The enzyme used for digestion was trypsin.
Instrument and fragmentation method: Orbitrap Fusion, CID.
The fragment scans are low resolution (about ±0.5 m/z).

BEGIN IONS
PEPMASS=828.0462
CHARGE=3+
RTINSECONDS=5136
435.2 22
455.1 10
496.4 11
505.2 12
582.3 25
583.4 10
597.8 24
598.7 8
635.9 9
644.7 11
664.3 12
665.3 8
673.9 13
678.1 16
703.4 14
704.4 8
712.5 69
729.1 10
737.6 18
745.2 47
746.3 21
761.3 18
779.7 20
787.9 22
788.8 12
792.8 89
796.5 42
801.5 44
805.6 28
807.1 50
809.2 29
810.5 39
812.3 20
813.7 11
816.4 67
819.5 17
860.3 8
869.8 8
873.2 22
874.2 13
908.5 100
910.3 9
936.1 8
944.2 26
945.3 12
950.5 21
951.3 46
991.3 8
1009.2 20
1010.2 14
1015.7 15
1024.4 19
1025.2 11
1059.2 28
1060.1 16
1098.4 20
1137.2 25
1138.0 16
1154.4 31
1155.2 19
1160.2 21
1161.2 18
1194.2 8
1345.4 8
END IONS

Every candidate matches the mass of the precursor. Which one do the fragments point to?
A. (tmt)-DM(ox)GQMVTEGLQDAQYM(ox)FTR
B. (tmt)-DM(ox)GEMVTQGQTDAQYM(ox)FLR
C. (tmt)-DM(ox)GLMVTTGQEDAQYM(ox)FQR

B
Matched b and y ions by option: 6 for A, 17 for B and 2 for C.

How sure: probable
Competing matches: (tmt)-DMGEM(ox)VTQGQTDAQYM(ox)FLR - unlikely
Labelled peaks under the best match:
y3	435.2
b9++	597.8
y10++	644.7
b4	678.1
b11++	712.5
y12++	737.6
y5	745.2
y5 M+1	746.3
y13++	787.9
b13-H2O++	796.5
b13++	805.6
b5	809.2
b14-H2O++	860.3
y6	873.2
y6 M+1	874.2
y7	944.2
y7 M+1	945.3
b15++	951.3
b7-H2O	991.3
b7	1009.2
b7 M+1	1010.2
b16++	1024.4
y8	1059.2
y8 M+1	1060.1
b8	1137.2
b8 M+1	1138.0
b18++	1154.4
y9	1160.2
y9 M+1	1161.2
b9	1194.2
y11	1345.4